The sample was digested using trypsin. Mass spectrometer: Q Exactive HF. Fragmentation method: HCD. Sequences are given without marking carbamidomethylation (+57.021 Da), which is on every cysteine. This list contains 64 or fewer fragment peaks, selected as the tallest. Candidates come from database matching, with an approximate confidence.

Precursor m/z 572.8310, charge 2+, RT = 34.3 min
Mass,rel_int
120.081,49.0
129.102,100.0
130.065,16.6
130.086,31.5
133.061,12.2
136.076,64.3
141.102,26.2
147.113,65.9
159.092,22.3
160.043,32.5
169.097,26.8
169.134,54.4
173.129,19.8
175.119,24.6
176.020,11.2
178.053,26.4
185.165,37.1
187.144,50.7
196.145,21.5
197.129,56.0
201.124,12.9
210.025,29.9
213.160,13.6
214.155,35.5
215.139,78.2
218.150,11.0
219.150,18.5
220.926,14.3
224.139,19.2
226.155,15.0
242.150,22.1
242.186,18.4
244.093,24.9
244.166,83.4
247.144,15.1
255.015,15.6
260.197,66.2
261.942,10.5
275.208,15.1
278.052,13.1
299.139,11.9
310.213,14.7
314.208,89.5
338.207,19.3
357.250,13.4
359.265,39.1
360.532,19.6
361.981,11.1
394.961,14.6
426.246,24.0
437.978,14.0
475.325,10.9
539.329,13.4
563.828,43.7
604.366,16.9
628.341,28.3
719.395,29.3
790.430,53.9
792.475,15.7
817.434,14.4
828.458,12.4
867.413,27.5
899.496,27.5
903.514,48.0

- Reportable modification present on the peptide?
  No modification to report.

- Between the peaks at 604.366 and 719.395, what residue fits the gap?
  Delta = 115.029; match: aspartate (D) (residue mass 115.027).

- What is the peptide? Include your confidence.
  QLLADESLKK (firm)

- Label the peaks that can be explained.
  129.102 (y1-H2O), 147.113 (y1), 790.430 (y7), 903.514 (y8), 563.828 (prec-H2O++), 214.155 (a2), 130.086 (y1-NH3), 719.395 (y6), 242.150 (b2), 338.207 (b3-NH3), 224.139 (b2-H2O), 604.366 (y5), 275.208 (y2), 475.325 (y4)

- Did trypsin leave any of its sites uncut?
  1, after K9.